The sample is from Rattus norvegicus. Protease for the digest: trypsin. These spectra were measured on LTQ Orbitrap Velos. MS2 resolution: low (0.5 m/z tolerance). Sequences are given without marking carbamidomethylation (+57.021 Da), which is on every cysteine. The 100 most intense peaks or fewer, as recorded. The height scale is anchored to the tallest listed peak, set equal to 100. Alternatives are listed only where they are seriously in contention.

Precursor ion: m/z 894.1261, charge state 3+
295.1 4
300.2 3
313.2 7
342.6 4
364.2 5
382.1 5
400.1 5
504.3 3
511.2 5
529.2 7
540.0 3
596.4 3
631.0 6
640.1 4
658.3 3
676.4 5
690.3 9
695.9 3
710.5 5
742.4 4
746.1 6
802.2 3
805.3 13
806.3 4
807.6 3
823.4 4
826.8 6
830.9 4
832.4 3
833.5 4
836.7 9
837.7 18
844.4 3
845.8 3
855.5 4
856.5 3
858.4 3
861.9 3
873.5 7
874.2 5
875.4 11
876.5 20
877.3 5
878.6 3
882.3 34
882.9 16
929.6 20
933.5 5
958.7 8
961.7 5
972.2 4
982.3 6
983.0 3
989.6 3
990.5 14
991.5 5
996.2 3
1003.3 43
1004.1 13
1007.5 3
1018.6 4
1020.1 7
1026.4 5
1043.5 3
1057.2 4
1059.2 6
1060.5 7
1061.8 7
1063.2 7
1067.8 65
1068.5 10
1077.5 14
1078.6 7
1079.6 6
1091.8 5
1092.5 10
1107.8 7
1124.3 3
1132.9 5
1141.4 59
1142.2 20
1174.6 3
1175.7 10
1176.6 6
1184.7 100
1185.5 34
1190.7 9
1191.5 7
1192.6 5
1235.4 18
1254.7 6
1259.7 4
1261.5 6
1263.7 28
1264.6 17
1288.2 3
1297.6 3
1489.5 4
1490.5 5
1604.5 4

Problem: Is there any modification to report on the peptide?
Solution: None.

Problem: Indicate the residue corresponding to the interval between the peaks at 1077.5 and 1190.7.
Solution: Subtraction gives 113.2, which matches the residue mass of leucine or isoleucine (L/I) (113.1).

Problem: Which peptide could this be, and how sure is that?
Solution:
1. GPGTSFEFALAIVEALSGKDMANQVK, firm

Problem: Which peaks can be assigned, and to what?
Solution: 295.1 = b(4)-H2O; 313.2 = b(4); 400.1 = b(5); 658.3 = b(7)-H2O; 676.4 = b(7); 690.3 = y(6); 695.9 = y(13)++; 805.3 = y(7); 806.3 = y(7) M+1; 823.4 = b(8); 837.7 = y(16)++; 875.4 = y(25)+++; 876.5 = b(9)-H2O; 877.3 = b(9)-H2O M+1; 929.6 = y(18)++ or b(19)-H2O++; 933.5 = y(8); 990.5 = y(9); 991.5 = y(9) M+1; 996.2 = b(20)++; 1003.3 = y(19)++; 1007.5 = b(10); 1067.8 = y(20)++; 1077.5 = y(10); 1141.4 = y(21)++; 1175.7 = y(22)-H2O++; 1184.7 = y(22)++; 1190.7 = y(11); 1235.4 = y(23)++; 1261.5 = y(12); 1263.7 = y(24)++

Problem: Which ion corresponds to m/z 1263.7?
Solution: m/z 1263.7 is due to y(24)++, that is, the last 24 residues (GTSFEFALAIVEALSGKDMANQVK), charge 2+.

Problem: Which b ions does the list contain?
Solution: b4, b5, b7, b8, b10 and b20.

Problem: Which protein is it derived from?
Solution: Parkinson disease protein 7 homolog (Park7, O88767), residues 157 to 182.